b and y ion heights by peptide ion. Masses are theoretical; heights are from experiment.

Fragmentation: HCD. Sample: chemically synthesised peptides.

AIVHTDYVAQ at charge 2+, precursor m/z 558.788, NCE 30
[147.076, 100%] <y1>, [185.128, 3%] <b2>, [218.114, 73%] <y2>,
[284.197, 10%] <b3>, [317.182, 2%] <y3>, [421.256, 13%] <b4>,
[522.303, 8%] <b5>, [637.330, 21%] <b6>, [800.394, 63%] <b7>,
[899.462, 57%] <b8>, [970.499, 25%] <b9>

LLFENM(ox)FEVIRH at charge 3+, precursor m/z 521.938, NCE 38
[156.077, 100%] <y1>, [213.135, 1%] <y3^2>, [227.175, 62%] <b2>,
[262.669, 4%] <y4^2>, [312.178, 84%] <y2>, [327.190, 1%] <y5^2>,
[374.244, 3%] <b3>, [400.724, 5%] <y6^2>, [425.262, 75%] <y3>,
[474.242, 6%] <y7^2>, [503.286, 2%] <b4>, [524.330, 100%] <y4>,
[531.263, 13%] <y8^2>, [595.785, 5%] <y9^2>, [617.329, 6%] <b5>,
[653.373, 87%] <y5>, [669.319, 8%] <y10^2>, [800.441, 79%] <y6>,
[947.477, 10%] <y7>, [1061.520, 12%] <y8>, [1139.544, 1%] <b9>,
[1190.562, 5%] <y9>

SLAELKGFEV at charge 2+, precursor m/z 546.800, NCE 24
[118.086, 14%] <y1>, [201.123, 54%] <b2>, [247.129, 4%] <y2>,
[272.160, 14%] <b3>, [401.203, 8%] <b4>, [446.742, 6%] <y8^2>,
[451.219, 1%] <y4>, [488.261, 8%] <b9^2>, [503.284, 3%] <y9^2>,
[514.287, 5%] <b5>, [579.314, 10%] <y5>, [642.382, 1%] <b6>,
[692.398, 19%] <y6>, [699.404, 1%] <b7>, [821.440, 24%] <y7>,
[846.472, 11%] <b8>, [892.477, 100%] <y8>, [975.515, 24%] <b9>